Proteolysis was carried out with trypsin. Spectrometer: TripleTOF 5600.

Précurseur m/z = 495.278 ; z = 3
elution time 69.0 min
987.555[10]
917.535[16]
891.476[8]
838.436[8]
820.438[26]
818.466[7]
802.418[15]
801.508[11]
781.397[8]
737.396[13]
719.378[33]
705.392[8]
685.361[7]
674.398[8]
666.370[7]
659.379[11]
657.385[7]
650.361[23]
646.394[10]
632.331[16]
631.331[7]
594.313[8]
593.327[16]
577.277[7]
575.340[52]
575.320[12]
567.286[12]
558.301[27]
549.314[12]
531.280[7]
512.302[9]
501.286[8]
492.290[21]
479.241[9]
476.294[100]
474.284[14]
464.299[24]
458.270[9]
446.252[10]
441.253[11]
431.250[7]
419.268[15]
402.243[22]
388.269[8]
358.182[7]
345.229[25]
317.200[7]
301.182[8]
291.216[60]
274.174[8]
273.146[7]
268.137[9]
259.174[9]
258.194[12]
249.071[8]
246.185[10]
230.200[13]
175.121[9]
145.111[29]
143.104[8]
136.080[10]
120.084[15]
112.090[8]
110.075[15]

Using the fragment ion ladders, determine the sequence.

Precursor m/z = 495.278, charge = 3+, neutral mass = 1482.812 Da.

The y series goes from the C-terminus, and its starting value is water plus a proton (19.018):
y1 291.216: +272.198 = K(+144.10)
y2 419.268: +128.052 = Q
y3 476.294: +57.026 = G
y5 646.394: +170.100 = a gap that could be A + V, or G + L/I
Taking the last y ion from MH+ leaves 837.43 = a gap (residues unknown)

b series | from N-terminus | start H+ (1.007):
b1 258.194: +257.187 = L/I with the terminal +144.10
b2 345.229: +87.035 = S
b3 492.290: +147.061 = F
b5 650.361: +158.071 = a gap that could be A + S, or G + T
b6 737.396: +87.035 = S
b7 838.436: +101.040 = T

Combined: [+144.1021]-LSF[158.071]ST[170.100]GQK[+144.1021]. These steps give only the mass of each gap. Read L as L or I.

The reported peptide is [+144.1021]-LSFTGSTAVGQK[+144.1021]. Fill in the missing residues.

Gap 158.071 -> TG (158.069)
Gap 170.100 -> AV (170.106)
Its calculated mass is 1482.829 Da, and the precursor gives 1482.812.

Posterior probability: 0.99
Peak assignments: 476.294 y(3) | 291.216 y(1) | 575.340 b(4)-H2O | 719.378 b(6)-H2O | 820.438 b(7)-H2O | 345.229 b(2) | 464.299 a(3) | 650.361 b(5) | 402.243 y(2)-NH3 | 492.290 b(3) | 120.084 Imm-F | 419.268 y(2) | 474.284 b(3)-H2O | 230.200 a(1) | 737.396 b(6) | 258.194 b(1) | 446.252 y(8)++ | 646.394 y(5) | 891.476 b(8)-H2O | 838.436 b(7)